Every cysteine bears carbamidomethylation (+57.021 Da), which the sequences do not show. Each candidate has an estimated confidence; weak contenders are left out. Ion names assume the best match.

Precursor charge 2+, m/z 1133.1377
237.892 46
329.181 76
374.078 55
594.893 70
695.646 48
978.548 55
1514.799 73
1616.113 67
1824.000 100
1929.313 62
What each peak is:
mz,ion
329.181,b3
1514.799,y12
1824.000,y15
Sequences that fit:
1) TLNIPVLTVIEWSQVHFLR | tentative, 60%
Neutral mass: 2264.261 Da

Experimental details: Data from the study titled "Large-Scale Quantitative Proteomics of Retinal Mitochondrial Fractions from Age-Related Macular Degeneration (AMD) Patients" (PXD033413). Source organism: Homo sapiens. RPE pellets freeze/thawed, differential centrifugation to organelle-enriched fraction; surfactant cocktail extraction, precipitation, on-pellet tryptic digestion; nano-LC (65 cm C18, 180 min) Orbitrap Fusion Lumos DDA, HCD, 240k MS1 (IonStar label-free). Sample details: material: retinal pigment epithelium, organelle-enriched fraction; clinical group: no AMD (Minnesota Grading System stage 1). The digestion used trypsin. Instrument for these spectra: Orbitrap Fusion Lumos.